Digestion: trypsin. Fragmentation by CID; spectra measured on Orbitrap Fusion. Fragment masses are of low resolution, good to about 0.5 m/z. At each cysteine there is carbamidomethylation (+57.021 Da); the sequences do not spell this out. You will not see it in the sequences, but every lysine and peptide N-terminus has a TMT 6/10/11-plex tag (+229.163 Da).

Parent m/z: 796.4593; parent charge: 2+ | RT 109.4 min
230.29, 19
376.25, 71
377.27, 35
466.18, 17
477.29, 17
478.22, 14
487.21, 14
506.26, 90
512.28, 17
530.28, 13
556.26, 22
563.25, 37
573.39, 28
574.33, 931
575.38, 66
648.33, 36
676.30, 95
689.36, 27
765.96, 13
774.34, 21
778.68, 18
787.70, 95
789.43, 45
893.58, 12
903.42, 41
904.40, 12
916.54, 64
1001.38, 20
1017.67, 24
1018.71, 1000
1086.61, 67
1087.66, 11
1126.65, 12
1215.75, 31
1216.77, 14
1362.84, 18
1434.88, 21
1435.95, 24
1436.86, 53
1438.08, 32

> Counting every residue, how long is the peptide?
10 amino acid residues.

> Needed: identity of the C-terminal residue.
Lysine, i.e. K.

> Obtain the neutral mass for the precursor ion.
Using (m/z − 1.00728) × 2, the mass is 1590.904 Da.

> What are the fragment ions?
ion	m/z
y1 +K	376.25
y2 +T	477.29
y3 +P	574.33
y4 +D	689.36
y6 +LN	916.54
y8 +GI	1086.61
y9 +E	1215.75
b2 +FE	506.26
b3 +G	563.25
b4 +I	676.30
b5 +L	789.43
b6 +N	903.42
b7 +D	1018.71
y3-H2O	556.26
b7-NH3	1001.38
a4	648.33
precursor-H2O^2	787.70
y3 isotope	575.38
b6 isotope	904.40
y8 isotope	1087.66
y9 isotope	1216.77

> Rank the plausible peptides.
FEGILNDPTK
Posterior probability: 99%

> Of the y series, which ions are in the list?
y1, y2, y3, y4, y6, y8 and y9.

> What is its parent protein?
COP9 signalosome complex subunit 2 (PAPYR_6561, A0ABQ8UHK6), residues 481 to 490.

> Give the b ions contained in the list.
b2, b3, b4, b5, b6 and b7.